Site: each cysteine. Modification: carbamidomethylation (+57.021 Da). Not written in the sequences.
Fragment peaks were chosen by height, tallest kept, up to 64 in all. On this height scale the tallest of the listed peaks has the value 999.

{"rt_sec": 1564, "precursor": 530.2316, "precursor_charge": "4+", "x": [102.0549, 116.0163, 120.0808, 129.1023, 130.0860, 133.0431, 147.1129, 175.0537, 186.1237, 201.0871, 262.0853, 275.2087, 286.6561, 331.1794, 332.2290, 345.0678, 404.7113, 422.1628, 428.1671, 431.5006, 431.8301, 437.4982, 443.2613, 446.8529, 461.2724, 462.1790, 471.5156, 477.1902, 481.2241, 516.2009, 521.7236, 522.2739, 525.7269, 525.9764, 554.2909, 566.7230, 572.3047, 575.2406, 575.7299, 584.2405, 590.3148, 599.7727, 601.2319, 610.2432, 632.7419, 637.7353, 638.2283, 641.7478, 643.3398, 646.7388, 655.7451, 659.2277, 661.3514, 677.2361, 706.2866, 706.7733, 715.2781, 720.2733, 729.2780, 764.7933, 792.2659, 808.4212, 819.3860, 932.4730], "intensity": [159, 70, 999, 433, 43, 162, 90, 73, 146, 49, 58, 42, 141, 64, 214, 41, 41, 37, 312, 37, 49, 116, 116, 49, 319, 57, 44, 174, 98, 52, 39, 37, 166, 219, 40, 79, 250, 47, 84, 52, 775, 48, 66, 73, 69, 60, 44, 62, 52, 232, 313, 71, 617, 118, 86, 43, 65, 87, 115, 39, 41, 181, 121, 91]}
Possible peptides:
1. [+42.0106]-CCKADDKETCFAEEGKK, probability 90%
Chemical formula: C85H136N24O33S3; Monoisotopic mass: 2116.8864 Da; Matched intensity: 79%; Bond coverage: 11 of 16; Precursor neutral mass: 2116.897 Da
Annotation: 102.0549: immonium E | 120.0808: immonium F | 129.1023: y1-18 | 130.0860: y1-17 | 133.0431: immonium C(cam) | 147.1129: y1 | 175.0537: a1 | 186.1237: internal-GK | 201.0871: internal-AE | 262.0853: internal-TC | 275.2087: y2 | 286.6561: y5-18^2 | 331.1794: y6^2 | 332.2290: y3 | 345.0678: b2-18 | 404.7113: y7^2 | 437.4982: b10^3 | 443.2613: y4-18 | 461.2724: y4 | 481.2241: y12^3 | 516.2009: b8-18^2 | 525.7269: prec-18^4 | 525.9764: prec-17^4 | 566.7230: b9-18^2 | 572.3047: y5-18 | 575.7299: b9^2 | 590.3148: y5 | 599.7727: y10^2 | 643.3398: y6-18 | 646.7388: b10-18^2 | 655.7451: b10^2 | 659.2277: b5-18 | 661.3514: y6 | 677.2361: b5 | 720.2733: b11-18^2 | 729.2780: b11^2 | 764.7933: b12^2 | 792.2659: b6 | 808.4212: y7

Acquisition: Organism: Homo sapiens. The enzyme used for digestion was trypsin. The fragmentation method was HCD.